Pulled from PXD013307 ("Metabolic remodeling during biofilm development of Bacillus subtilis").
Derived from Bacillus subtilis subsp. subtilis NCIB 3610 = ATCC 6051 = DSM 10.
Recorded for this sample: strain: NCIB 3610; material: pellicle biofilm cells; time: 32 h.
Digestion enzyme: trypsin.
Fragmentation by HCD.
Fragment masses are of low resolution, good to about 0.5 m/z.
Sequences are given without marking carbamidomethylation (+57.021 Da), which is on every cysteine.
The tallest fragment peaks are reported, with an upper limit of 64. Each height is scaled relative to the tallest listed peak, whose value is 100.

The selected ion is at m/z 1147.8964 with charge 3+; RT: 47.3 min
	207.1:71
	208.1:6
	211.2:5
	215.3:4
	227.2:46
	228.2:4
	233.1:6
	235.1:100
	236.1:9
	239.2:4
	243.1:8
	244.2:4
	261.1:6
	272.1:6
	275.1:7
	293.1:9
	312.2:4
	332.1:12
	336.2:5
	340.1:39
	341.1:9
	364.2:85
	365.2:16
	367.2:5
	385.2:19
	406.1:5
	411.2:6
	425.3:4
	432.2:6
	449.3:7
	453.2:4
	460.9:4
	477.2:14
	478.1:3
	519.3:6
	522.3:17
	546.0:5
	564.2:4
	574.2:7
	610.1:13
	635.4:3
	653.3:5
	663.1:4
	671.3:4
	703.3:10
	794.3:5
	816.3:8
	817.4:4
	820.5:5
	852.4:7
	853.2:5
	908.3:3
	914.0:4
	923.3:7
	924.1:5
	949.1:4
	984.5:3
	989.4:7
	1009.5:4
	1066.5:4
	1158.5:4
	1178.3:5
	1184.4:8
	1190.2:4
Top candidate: AYELPELPYAYDALEPHIDKETM[Oxidation]TIHHTK
Posterior probability: 0.99
Precursor error: +2.2 ppm
Share of listed intensity explained: 53%
Bonds covered: 12 of 28
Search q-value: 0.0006
Residues whose order the peaks leave open: A1-Y2, P8-Y11, D12-E15, P16-E21, T22-T24, H27-K29
Interpreted peaks: b2 235.1, b3 364.2, a2 207.1, y3 385.2, y4 522.3, b3 M+1 365.2, b4 477.2, b6 703.3, b7 816.3, b5 574.2, y14++ 852.4, y3-H2O 367.2, a3 336.2, b7 M+1 817.4, y18++ 1066.5, y8 984.5, b4 M+1 478.1, y5 635.4